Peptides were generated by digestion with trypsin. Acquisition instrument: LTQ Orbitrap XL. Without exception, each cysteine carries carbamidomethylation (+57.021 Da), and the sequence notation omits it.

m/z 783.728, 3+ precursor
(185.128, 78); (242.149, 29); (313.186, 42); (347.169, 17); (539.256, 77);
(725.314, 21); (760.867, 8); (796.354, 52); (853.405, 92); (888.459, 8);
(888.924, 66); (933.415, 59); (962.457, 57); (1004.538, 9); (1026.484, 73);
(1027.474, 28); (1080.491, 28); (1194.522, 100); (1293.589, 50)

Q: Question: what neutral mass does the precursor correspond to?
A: M = (m/z − 1.00728) × 3 = 2348.162 Da.

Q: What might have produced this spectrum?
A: ALIGAFAGQNLVNFHAADGSGYR (very high, 99%)

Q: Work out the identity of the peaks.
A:
mz,ion
1194.522,y11
853.405,y16 2+
185.128,b2
539.256,y5
1026.484,y20 2+
888.924,y17 2+
933.415,y9
962.457,y18 2+
796.354,y8
1293.589,y12
242.149,internal-IGA
1080.491,y10
725.314,y7
347.169,internal-GAFA
760.867,y14 2+

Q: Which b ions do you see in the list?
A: b2.

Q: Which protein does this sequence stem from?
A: Aminopeptidase N (pepN, Q88LB8), residues 799 to 821.

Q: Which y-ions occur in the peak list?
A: y5, y7, y8, y9, y10, y11, y12, y14, y16, y17, y18 and y20.

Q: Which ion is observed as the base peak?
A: It is y11 at m/z 1194.522: the last 11 residues (NFHAADGSGYR), charge 1+.